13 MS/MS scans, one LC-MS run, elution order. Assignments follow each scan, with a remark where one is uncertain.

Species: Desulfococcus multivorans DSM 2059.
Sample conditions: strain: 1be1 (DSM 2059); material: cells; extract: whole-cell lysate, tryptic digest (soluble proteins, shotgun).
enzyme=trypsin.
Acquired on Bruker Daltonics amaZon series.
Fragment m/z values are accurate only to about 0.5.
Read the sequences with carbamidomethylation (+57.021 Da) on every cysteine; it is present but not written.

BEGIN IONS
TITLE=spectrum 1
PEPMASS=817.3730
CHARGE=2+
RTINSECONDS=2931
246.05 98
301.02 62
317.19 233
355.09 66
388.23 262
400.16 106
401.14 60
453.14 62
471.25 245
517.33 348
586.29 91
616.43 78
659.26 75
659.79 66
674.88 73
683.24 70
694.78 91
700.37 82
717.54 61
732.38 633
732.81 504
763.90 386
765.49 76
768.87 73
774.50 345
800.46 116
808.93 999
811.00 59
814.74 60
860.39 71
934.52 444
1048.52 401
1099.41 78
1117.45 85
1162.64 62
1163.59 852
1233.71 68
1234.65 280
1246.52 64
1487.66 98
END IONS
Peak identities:
246.05: y2
317.19: y3
388.23: y4
517.33: y5
616.43: y6
717.54: y7
774.50: y8
934.52: y9
1048.52: y10
1163.59: y11
1234.65: y12
732.38: y14^2
400.16: b4
471.25: b5
586.29: b6
860.39: b8
1117.45: b11
1246.52: b12
1487.66: b15
453.14: b5-H2O
683.24: b7-NH3
1099.41: b11-H2O
700.37: b7 or y7-NH3
Best candidate: VANDAN[Deamidated]NCGTVEAAVK
Probability correct: 98%

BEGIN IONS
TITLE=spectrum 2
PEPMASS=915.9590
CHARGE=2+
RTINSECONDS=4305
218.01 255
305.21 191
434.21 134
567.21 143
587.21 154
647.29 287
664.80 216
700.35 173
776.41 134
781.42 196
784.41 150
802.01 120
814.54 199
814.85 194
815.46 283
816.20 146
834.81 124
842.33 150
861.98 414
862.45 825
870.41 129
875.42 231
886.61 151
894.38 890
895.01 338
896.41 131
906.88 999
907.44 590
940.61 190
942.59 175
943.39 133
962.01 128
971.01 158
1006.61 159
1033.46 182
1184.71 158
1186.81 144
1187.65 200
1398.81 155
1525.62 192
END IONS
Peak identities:
218.01: y2
305.21: y3
434.21: y4
647.29: y7
784.41: y8
942.59: y10
1186.81: y12
1398.81: y14
700.35: y14^2
814.54: y16^2
1525.62: b15
870.41: b8-H2O
906.88: parent-H2O^2
907.44: parent-NH3^2
Best candidate: SDTQVIMLTGHGGVESAK at M+1
Probability correct: 85%
Also possible: SDTQ[Deamidated]VIMLTGHGGVESAK (10%)
Deamidation and a 13C precursor both add about 1 Da.

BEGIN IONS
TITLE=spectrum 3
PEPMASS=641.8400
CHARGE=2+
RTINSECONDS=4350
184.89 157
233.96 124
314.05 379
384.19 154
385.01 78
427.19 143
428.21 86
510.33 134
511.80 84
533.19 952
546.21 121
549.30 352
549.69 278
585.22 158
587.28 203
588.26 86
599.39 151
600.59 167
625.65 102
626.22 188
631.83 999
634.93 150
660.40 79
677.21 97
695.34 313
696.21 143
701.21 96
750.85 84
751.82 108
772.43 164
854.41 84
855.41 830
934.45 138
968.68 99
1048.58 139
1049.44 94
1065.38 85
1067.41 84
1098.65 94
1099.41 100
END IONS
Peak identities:
233.96: y2
510.33: y4
695.34: y6
855.41: y7
968.68: y8
549.30: y9^2
184.89: b2
314.05: b3
427.19: b4
587.28: b5
772.43: b7
1048.58: b9
626.22: b6-H2O
631.83: parent-H2O^2
588.26: b5 M+1
696.21: y6 M+1
1049.44: b9 M+1
Best candidate: LAEICGQYLSK at M+1
Probability correct: 99%

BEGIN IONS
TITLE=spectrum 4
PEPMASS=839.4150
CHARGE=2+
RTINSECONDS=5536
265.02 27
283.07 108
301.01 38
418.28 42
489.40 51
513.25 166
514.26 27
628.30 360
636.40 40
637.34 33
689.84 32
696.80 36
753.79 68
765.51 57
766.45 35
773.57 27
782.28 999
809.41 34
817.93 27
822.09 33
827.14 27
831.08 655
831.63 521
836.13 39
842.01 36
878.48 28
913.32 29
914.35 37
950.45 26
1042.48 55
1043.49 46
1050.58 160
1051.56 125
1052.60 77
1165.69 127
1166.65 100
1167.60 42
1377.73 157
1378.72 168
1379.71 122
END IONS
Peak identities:
418.28: y4
489.40: y5
636.40: y6
765.51: y7
878.48: y8
1050.58: y10
1165.69: y11
1377.73: y13
513.25: b5
628.30: b6
913.32: b9
1042.48: b10
283.07: b3-H2O
782.28: y15^2 or b8-H2O
514.26: b5 M+1
766.45: y7 M+1
1043.49: b10 M+1
1051.56: y10 M+1
1166.65: y11 M+1
1378.72: y13 M+1
Best candidate: N[Deamidated]GKPDDTALEFATAAR
Probability correct: 70%

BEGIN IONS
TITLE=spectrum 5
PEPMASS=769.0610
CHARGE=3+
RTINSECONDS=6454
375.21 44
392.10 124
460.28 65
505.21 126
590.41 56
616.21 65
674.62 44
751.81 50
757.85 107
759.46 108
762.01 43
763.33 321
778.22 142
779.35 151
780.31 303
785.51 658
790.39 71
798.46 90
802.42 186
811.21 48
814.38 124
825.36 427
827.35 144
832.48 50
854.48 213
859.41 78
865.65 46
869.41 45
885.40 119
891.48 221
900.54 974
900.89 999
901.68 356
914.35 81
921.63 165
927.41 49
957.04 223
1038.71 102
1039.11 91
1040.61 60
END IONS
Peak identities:
460.28: y4
616.21: y10^2
751.81: y13^2
900.89: y16^2
957.04: y17^2
1038.71: y18^2
392.10: b3
505.21: b4
891.48: y16-H2O^2
375.21: b3-NH3
885.40: b8-H2O
832.48: b15-H2O^2
802.42: b7 or y14^2
Best candidate: NNYLPVTTGIHTEQIYPTSR at M+1
Probability correct: 80%

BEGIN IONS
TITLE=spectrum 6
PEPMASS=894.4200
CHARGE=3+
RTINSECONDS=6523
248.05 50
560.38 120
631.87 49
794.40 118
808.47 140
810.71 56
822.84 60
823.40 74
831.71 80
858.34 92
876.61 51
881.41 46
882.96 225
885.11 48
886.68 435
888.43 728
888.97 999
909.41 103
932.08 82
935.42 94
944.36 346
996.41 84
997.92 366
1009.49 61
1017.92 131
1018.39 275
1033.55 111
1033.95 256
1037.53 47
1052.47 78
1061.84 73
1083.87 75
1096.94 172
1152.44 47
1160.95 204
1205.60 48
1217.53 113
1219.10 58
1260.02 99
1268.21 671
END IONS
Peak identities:
248.05: y2
560.38: y5
794.40: y7
909.41: y8
1037.53: y9
1152.44: y10
808.47: y14^2
997.92: y17^2
1033.95: y18^2
822.84: b16^2
886.68: b17^2
944.36: b18^2
1018.39: b19^2
1061.84: b20^2
1096.94: b21^2
1160.95: b22^2
1217.53: b23^2
1268.21: b24^2
935.42: b18-H2O^2
1052.47: b20-H2O^2
888.43: parent-H2O^3
Best candidate: N[Deamidated]GTGSVVAYESYGDKDQDFSAQLTK
Probability correct: 90%

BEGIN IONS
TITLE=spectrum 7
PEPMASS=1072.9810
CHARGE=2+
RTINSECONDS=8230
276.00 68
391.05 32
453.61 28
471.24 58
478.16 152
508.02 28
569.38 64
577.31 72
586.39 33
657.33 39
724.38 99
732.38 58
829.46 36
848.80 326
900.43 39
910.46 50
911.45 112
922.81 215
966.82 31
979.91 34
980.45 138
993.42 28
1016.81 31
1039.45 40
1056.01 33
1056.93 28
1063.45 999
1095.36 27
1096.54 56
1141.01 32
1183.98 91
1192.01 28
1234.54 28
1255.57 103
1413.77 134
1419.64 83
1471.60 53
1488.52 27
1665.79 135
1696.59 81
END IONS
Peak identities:
478.16: y4
577.31: y5
724.38: y6
910.46: y7
1255.57: y10
1696.59: y14
848.80: y14^2
922.81: y15^2
979.91: y16^2
1419.64: b12
1665.79: b14
1063.45: parent-H2O^2
Best candidate: AIDFPENTCGQWFVSDTR at M+2
Probability correct: 70%
Also possible: AIDFPEN[Deamidated]TCGQWFVSDTR at M+1 (15%); AIDFPENTCGQ[Deamidated]WFVSDTR at M+1 (10%)
Deamidation and a 13C precursor both add about 1 Da.

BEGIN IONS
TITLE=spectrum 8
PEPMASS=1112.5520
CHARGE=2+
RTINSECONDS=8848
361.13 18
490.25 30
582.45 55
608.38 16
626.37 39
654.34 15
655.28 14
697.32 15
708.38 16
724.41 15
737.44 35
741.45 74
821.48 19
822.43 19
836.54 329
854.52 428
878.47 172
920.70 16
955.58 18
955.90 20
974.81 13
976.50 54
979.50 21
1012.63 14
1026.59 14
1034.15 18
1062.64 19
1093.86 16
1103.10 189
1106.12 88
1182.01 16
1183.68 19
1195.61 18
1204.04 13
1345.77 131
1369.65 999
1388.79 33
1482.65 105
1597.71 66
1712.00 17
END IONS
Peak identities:
490.25: y4
878.47: y8
1369.65: y12
1482.65: y13
1597.71: y14
626.37: b6
741.45: b7
854.52: b8
1345.77: b12
608.38: b6-H2O
836.54: b8-H2O
1103.10: parent-H2O^2
Best candidate: VTIAQIDIPCSFGPAYEGER at M+1
Probability correct: 99%

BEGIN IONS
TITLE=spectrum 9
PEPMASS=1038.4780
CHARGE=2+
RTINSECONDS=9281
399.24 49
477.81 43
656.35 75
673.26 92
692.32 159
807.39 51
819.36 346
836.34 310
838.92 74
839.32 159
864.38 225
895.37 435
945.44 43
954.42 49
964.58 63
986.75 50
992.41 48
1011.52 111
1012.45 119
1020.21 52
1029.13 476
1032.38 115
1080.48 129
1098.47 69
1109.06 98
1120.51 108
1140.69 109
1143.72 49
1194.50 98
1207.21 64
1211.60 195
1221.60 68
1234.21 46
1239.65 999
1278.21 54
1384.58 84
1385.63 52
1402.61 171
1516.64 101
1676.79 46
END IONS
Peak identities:
692.32: y7
807.39: y8
864.38: y9
1011.52: y10
1239.65: y12
1402.61: y13
1516.64: y14
1676.79: y15
839.32: y15^2
895.37: y16^2
945.44: y17^2
399.24: b4
673.26: b6
836.34: b7
1211.60: b10
1221.60: y12-H2O
1384.58: y13-H2O
656.35: b6-NH3
819.36: b7-NH3
1194.50: b10-NH3
1029.13: parent-H2O^2
Best candidate: DAVICNYPMFGDGGGFNLK at M+1
Probability correct: 99%

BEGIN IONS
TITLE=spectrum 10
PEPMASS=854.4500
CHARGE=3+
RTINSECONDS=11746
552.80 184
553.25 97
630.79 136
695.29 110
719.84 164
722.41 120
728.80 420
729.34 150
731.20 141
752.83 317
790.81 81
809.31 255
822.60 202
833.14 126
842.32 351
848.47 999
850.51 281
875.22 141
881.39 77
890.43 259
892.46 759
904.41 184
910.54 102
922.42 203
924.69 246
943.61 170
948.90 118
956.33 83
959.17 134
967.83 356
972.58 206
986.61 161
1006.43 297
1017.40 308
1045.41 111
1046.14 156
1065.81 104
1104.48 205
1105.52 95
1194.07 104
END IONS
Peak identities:
1104.48: y9
552.80: y9^2
630.79: y10^2
695.29: y11^2
752.83: y12^2
809.31: y13^2
922.42: y15^2
1045.41: y17^2
943.61: b8
728.80: b12^2
842.32: b14^2
956.33: b16^2
1006.43: b17^2
1194.07: b20^2
833.14: b14-H2O^2
848.47: parent-H2O^3
1105.52: y9 M+1
Best candidate: EIDLFVLLIDERPEEVTDMQR at M+1
Probability correct: 99%

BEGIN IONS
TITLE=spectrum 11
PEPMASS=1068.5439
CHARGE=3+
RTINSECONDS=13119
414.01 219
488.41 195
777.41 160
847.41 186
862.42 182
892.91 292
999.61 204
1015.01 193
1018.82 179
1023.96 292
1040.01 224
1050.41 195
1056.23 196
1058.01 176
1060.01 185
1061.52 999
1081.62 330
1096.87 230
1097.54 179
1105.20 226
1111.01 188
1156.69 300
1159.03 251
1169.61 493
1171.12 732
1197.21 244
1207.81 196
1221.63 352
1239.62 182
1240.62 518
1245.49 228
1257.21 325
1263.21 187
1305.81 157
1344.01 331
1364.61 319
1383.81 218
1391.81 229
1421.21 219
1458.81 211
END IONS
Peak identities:
1156.69: y10
1171.12: y21^2
1221.63: y22^2
1257.21: y23^2
488.41: b5
862.42: b9
1023.96: b20^2
1245.49: b24^2
1344.01: b26^2
1015.01: b20-H2O^2
1391.81: b27-H2O^2
Best candidate: GLDTTMAATGEEAVDILTKEPMDVVVLDIR at M+1
Probability correct: 90%

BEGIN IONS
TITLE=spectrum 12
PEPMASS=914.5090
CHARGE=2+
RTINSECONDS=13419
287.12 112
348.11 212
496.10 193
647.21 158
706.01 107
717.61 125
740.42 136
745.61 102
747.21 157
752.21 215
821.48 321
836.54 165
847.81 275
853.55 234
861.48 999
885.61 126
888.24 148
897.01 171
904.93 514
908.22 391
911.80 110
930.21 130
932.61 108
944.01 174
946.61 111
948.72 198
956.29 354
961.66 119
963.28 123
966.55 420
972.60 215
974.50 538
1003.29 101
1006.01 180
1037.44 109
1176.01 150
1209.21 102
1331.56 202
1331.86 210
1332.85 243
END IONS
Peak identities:
861.48: y7
974.50: y8
1331.86: y11
821.48: y13^2
496.10: b4
853.55: b7
966.55: b8
287.12: y2-NH3
836.54: b7-NH3
904.93: parent-H2O^2
Best candidate: NAYFPLFIPISFLER at M+1
Probability correct: 90%

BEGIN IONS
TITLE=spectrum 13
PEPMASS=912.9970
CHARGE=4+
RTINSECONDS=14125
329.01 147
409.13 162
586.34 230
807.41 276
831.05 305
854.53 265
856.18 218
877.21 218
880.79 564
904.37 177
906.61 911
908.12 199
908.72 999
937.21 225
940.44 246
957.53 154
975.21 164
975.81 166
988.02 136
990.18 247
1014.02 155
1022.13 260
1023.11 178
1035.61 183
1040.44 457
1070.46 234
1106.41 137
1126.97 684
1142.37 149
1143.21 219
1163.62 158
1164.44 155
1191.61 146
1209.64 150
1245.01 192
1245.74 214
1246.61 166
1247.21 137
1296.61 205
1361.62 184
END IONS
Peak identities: none
Best candidate: unknown